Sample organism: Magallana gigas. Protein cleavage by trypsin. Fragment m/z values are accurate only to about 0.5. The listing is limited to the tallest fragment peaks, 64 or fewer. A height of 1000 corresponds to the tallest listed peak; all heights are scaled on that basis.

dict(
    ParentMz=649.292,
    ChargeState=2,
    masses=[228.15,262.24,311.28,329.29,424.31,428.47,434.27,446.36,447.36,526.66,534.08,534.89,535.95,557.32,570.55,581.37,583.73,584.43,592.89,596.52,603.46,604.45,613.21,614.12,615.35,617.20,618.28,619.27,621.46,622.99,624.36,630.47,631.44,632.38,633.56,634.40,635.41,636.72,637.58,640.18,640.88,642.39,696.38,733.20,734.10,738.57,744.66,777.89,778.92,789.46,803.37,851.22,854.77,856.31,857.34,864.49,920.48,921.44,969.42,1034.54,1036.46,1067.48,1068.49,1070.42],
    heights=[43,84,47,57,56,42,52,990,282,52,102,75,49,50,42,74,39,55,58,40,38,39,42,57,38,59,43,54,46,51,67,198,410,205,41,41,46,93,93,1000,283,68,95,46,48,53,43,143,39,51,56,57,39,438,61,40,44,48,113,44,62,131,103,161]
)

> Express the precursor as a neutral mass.
1296.569 Da, i.e. (m/z − 1.00728) × 2.

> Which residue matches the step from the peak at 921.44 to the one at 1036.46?
They sit 115.02 apart, and that matches aspartate (D) (residue mass 115.03).

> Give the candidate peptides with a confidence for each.
INTIC[+57.0215]DFGDSR
ID confidence: 0.90

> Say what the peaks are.
228.15 = b2; 262.24 = y2; 311.28 = b3-H2O; 329.29 = b3; 424.31 = b4-H2O; 434.27 = y4; 581.37 = y5; 640.18 = precursor-H2O++; 696.38 = y6; 856.31 = y7; 857.34 = y7 isotope; 864.49 = b7; 921.44 = b8; 969.42 = y8; 1036.46 = b9; 1070.42 = y9